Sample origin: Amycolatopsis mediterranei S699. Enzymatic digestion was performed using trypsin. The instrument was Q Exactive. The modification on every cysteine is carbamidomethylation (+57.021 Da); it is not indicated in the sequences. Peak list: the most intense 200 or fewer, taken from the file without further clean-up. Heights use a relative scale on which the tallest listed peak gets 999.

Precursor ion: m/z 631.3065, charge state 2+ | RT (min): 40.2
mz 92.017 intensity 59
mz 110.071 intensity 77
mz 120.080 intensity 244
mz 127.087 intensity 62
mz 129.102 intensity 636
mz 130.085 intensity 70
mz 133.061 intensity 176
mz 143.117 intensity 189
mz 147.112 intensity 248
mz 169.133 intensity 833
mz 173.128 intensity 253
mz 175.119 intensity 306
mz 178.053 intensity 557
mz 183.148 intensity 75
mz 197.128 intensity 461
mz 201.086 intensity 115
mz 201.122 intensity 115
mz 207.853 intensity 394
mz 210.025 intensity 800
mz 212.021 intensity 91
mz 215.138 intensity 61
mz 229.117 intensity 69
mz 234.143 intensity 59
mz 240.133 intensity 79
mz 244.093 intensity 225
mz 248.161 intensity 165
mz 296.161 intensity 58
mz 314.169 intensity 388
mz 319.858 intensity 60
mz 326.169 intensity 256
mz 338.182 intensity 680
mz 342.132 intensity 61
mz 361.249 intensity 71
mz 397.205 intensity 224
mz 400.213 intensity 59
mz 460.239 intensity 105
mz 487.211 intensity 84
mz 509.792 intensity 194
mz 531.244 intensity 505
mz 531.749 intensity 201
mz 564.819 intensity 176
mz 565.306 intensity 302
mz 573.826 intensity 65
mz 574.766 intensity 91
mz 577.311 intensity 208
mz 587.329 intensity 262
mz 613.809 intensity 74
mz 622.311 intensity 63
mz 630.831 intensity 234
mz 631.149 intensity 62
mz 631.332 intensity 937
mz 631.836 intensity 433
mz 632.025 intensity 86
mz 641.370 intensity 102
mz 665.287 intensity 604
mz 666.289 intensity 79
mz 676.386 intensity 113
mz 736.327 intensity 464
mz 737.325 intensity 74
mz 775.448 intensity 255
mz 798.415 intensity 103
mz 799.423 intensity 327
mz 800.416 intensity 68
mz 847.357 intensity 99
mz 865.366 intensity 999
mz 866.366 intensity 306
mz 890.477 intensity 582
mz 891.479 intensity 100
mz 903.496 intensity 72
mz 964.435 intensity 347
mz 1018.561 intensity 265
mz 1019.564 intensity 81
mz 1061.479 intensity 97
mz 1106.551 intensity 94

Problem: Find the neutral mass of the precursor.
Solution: Take the m/z, subtract 1.00728, multiply what remains by 2, and you get 1260.598 Da.

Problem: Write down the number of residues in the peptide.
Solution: Residue count: 11.

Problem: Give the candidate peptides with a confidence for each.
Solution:
1) LSPVEAPDDYR (confidence 0.99)

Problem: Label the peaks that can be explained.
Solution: a2+ at 173.128, y1+ at 175.119, b2+ at 201.122, int(PVE) at 326.169, y2+ at 338.182, int(PVEA) at 397.205, y9++ at 531.244, y9++ isotope at 531.749, y10++ at 574.766, precursor-H2O++ at 622.311, y5+ at 665.287, y5+ isotope at 666.289, y6+ at 736.327, y6+ isotope at 737.325, y7-H2O+ at 847.357, y7+ at 865.366, y7+ isotope at 866.366, y8+ at 964.435, y9+ at 1061.479

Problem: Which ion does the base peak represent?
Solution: mz=865.366; ion=y7+; description=the last 7 residues (EAPDDYR), charge 1+

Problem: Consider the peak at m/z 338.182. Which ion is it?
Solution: It is y2+ at m/z 338.182: the last 2 residues (YR), charge 1+.